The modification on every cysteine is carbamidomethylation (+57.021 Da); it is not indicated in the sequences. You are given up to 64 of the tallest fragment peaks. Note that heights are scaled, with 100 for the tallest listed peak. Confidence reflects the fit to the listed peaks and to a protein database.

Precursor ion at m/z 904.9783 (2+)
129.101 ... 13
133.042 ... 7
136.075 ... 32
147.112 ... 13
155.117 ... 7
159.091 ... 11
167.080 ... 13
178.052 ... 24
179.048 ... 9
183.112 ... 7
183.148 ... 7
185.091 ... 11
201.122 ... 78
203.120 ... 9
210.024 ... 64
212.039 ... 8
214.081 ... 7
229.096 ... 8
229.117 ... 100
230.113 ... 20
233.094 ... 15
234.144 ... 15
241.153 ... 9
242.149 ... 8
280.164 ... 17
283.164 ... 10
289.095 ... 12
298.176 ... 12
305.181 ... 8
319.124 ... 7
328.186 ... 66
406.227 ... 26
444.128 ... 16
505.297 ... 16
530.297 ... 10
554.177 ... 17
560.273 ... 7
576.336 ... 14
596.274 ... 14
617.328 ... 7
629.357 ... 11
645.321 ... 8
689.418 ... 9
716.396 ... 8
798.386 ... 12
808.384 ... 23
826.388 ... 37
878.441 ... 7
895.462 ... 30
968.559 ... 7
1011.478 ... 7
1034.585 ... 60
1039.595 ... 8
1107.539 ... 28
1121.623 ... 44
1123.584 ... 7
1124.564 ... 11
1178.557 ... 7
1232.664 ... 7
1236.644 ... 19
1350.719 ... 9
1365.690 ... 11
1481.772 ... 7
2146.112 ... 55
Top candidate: DIVMTQSPTFLAVTASK
Confidence: 0.99
Mods: none
Formula: C80H133N19O26S
Monoisotopic mass: 1807.9390 Da
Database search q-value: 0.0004
Source protein: Ig kappa chain V-I region S107A (Igkv7-33, P01632)
Location: 1-17
Taxon: Mus musculus
Observed mass: 1807.942 Da
Order not fixed by the main ion series: D1-I2, P8-F10
Fragment matches: [(229.12, "b2"), (201.12, "a2"), (328.19, "b3"), (1034.59, "y10"), (1121.62, "y11"), (406.23, "y4"), (230.11, "TQ internal"), (505.30, "y5"), (233.09, "MT internal"), (234.14, "y2"), (576.34, "y6"), (129.10, "y1-18"), (167.08, "SP-18 internal"), (147.11, "y1"), (185.09, "SP internal"), (530.30, "PTFLA internal"), (1350.72, "y13"), (689.42, "y7"), (305.18, "y3"), (1481.77, "y14"), (560.27, "b5")]

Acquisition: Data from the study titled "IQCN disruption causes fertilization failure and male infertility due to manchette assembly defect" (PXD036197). In terms of species, the sample is from Mus musculus. Sample details: strain: C57BL/6J; material: testis; time: 8 weeks of age; extract: calmodulin immunoprecipitation eluate. Protease for the digest: trypsin. MS instrument: Q Exactive HF. The peak lists were processed by MaxQuant, which moves fragments of known charge to their 1+ m/z.